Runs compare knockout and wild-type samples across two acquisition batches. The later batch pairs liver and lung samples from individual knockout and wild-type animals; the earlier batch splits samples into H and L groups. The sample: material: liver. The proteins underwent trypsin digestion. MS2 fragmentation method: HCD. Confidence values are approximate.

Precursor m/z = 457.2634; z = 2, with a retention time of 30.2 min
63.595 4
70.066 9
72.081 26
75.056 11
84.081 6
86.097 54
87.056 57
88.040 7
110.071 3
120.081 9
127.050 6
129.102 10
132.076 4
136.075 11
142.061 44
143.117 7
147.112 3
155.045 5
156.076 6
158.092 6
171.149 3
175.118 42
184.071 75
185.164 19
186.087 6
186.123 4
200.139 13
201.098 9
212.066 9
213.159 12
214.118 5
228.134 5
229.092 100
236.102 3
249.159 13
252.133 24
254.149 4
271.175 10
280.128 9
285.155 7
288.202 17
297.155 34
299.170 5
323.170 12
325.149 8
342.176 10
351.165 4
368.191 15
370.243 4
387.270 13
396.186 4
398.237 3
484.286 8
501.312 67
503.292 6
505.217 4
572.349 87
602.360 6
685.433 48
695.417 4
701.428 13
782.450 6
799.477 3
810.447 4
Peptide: (cam)-GNLANVIR (prob. 0.80); alternatively something else (prob. 0.20)
Interpreted peaks: b2 at 229.092; y5 at 572.349; y4 at 501.312; a1 at 87.056; imm. L/I at 86.097; y6 at 685.433; y1 at 175.118; imm. V at 72.081; int(VI-CO) at 185.164; y2 at 288.202; y3 at 387.270; int(NL-CO) at 200.139; int(VI) at 213.159; y2-NH3 at 271.175; b3 at 342.176; a2 at 201.098; b2-NH3 at 212.066; y4-NH3 at 484.286; b3-NH3 at 325.149; int(ANV) at 285.155; y1-NH3 at 158.092; int(AN) at 186.087; y7-NH3 at 782.450; int(NV) at 214.118; int(NL) at 228.134; int(NLA) at 299.170; y3-NH3 at 370.243; b4-NH3 at 396.186; int(NV-CO) at 186.123; int(LANV) at 398.237; y7 at 799.477